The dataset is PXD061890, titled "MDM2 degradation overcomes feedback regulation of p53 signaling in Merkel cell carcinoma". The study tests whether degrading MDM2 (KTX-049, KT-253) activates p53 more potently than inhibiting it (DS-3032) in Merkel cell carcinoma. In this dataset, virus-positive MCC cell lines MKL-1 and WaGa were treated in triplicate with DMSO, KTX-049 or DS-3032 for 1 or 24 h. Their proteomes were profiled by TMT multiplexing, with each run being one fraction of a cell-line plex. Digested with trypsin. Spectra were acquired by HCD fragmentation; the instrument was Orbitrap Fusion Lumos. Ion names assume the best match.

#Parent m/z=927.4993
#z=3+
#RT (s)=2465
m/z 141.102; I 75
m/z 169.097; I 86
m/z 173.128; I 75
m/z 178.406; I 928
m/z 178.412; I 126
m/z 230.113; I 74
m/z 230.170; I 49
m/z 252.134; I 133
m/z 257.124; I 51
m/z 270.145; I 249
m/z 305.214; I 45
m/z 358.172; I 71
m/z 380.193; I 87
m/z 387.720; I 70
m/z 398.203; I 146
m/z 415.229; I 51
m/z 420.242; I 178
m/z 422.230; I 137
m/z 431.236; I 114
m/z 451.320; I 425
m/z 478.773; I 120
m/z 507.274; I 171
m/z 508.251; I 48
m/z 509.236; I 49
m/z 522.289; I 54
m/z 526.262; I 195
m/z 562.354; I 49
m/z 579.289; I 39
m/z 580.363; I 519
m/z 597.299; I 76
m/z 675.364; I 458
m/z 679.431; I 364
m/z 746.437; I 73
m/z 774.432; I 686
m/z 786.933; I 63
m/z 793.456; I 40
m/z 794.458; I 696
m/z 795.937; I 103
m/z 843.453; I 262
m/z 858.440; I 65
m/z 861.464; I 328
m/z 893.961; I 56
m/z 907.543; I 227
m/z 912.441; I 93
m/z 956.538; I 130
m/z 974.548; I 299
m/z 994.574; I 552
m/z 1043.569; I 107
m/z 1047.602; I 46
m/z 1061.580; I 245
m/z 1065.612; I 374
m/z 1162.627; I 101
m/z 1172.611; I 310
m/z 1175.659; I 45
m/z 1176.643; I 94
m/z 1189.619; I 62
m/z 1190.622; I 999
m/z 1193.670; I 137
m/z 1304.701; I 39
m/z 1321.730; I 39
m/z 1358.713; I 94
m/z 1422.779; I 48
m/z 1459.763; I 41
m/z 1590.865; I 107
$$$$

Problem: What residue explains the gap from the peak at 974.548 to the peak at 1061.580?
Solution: Gap of 87.032 observed, consistent with residue mass 87.032 for serine (S).

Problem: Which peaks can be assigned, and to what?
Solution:
internal PA-CO	141.102
internal PA	169.097
internal TQ	230.113
internal PAT-H2O	252.134
internal QQ	257.124
internal PAT	270.145
cleaved tag	305.214
internal TQQ	358.172
internal PATQ	398.203
b1	420.242
y1	451.320
b2	507.274
internal PATQQ	526.262
y2-H2O	562.354
y2	580.363
internal PATQQA	597.299
b4	675.364
y3	679.431
a5	746.437
b5	774.432
y12-H2O++	786.933
y4	794.458
y12++	795.937
b6-H2O	843.453
b6	861.464
y5	907.543
b7-H2O	956.538
b7	974.548
y6	994.574
b8-H2O	1043.569
y7-H2O	1047.602
b8	1061.580
y7	1065.612
a9	1162.627
b9-H2O	1172.611
y8-H2O	1175.659
y8-NH3	1176.643
b9	1190.622
y8	1193.670
y9-NH3	1304.701
y9	1321.730
b11	1358.713
y10	1422.779
b12	1459.763
y12	1590.865

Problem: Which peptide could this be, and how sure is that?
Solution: [+304.2071]-DSPAVSLSEPATQQASLDVEK[+304.2071] (prob. 99%)

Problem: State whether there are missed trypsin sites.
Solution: Zero missed sites.

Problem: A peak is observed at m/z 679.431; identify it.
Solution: You are looking at y3 at m/z 679.431, which corresponds to the last 3 residues (VEK), charge 1+.